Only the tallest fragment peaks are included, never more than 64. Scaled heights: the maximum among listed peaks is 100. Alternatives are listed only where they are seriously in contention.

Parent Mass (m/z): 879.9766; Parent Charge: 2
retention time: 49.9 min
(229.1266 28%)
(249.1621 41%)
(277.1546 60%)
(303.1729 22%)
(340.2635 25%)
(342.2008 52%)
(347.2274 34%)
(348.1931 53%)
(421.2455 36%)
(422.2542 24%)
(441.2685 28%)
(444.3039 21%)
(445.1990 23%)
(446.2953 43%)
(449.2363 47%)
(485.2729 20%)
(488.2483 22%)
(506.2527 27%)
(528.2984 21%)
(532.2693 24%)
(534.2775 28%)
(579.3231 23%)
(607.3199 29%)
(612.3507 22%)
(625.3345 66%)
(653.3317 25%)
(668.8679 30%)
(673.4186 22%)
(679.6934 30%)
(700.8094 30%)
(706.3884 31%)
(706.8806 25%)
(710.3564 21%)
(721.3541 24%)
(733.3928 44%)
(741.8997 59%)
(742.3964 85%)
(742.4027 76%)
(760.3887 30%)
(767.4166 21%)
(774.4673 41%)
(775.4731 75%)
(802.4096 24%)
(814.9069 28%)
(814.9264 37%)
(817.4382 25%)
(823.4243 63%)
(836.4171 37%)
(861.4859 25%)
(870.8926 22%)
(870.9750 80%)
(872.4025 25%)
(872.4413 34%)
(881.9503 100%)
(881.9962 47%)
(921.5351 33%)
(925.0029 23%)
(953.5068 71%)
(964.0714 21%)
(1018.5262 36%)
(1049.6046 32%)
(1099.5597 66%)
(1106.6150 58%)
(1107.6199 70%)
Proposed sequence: IYATGFGQFTQVVSLK
Posterior probability: 99%
PTMs: none
Precursor mass error: +1.9 ppm
Matched intensity: 49%
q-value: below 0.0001
Marked peaks:
(229.1266 28%) = ?
(249.1621 41%) = a2
(277.1546 60%) = b2
(303.1729 22%) = ?
(340.2635 25%) = ?
(342.2008 52%) = ?
(347.2274 34%) = y3
(348.1931 53%) = b3
(421.2455 36%) = a4
(422.2542 24%) = ?
(441.2685 28%) = ?
(444.3039 21%) = ?
(445.1990 23%) = ?
(446.2953 43%) = y4
(449.2363 47%) = b4
(485.2729 20%) = ?
(488.2483 22%) = b5-H2O
(506.2527 27%) = b5
(528.2984 21%) = ?
(532.2693 24%) = ?
(534.2775 28%) = ?
(579.3231 23%) = ?
(607.3199 29%) = ?
(612.3507 22%) = ?
(625.3345 66%) = a6
(653.3317 25%) = b6
(668.8679 30%) = ?
(673.4186 22%) = y6
(679.6934 30%) = ?
(700.8094 30%) = ?
(706.3884 31%) = y13^2+
(706.8806 25%) = ?
(710.3564 21%) = b7
(721.3541 24%) = ?
(733.3928 44%) = y14-NH3^2+
(741.8997 59%) = y14^2+
(742.3964 85%) = y14^2+ M+1
(742.4027 76%) = y14^2+ M+1
(760.3887 30%) = ?
(767.4166 21%) = ?
(774.4673 41%) = y7
(775.4731 75%) = ?
(802.4096 24%) = ?
(814.9069 28%) = ?
(814.9264 37%) = y15-NH3^2+
(817.4382 25%) = ?
(823.4243 63%) = y15^2+
(836.4171 37%) = ?
(861.4859 25%) = ?
(870.8926 22%) = ?
(870.9750 80%) = prec-H2O^2+
(872.4025 25%) = ?
(872.4413 34%) = ?
(881.9503 100%) = ?
(881.9962 47%) = ?
(921.5351 33%) = y8
(925.0029 23%) = ?
(953.5068 71%) = ?
(964.0714 21%) = ?
(1018.5262 36%) = ?
(1049.6046 32%) = y9
(1099.5597 66%) = ?
(1106.6150 58%) = y10
(1107.6199 70%) = y10 M+1

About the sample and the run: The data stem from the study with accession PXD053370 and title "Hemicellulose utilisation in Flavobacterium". The material is from Flavobacterium sp. F52. Recorded for this sample: strain: DSM2064 (UW101); material: whole cells; medium: minimal A medium with xyloglucan. Digestion: trypsin. Instrument = Orbitrap Fusion.